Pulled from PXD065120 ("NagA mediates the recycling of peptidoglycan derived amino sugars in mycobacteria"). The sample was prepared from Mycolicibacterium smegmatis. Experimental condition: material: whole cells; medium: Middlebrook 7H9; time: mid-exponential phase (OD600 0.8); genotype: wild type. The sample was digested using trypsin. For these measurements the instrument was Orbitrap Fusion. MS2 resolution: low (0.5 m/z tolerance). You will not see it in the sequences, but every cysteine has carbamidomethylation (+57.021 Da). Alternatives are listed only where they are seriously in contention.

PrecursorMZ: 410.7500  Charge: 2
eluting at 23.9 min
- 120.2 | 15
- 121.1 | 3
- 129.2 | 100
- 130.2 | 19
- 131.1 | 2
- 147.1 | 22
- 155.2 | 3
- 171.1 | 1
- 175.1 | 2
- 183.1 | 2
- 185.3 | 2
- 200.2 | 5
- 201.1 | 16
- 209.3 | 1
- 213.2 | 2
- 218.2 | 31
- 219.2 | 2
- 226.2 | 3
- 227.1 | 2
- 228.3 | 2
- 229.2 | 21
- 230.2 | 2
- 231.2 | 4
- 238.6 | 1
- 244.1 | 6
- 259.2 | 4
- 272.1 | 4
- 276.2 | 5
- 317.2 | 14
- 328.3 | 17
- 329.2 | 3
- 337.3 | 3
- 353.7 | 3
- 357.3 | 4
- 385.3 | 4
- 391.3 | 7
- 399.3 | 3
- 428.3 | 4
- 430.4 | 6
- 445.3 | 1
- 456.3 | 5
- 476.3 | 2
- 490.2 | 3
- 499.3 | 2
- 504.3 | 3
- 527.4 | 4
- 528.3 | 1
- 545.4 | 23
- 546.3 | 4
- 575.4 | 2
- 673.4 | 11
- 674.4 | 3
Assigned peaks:
mz,ion
147.1,y1
218.2,y2
317.2,y3
430.4,y4
545.4,y5
673.4,y6
337.3,y6++
276.2,b2
391.3,b3
504.3,b4
674.4,b6
129.2,y1-H2O
200.2,y2-H2O
201.1,y2-NH3
527.4,y5-H2O
328.3,y6-H2O++
259.2,b2-NH3
476.3,a4
546.3,y5 13C
Best hit: FKDIVAK
Reliability: 99%
Mods: none | Molecular formula: C39H65N9O10 | Calculated monoisotopic mass: 819.4854 Da | Mass error: +0.0 ppm | Intensity explained: 68% | Source protein: Carbamoyl phosphate synthase large chain (carB, A0QWS5) | Position in protein: 137-143 | Organism: Mycolicibacterium smegmatis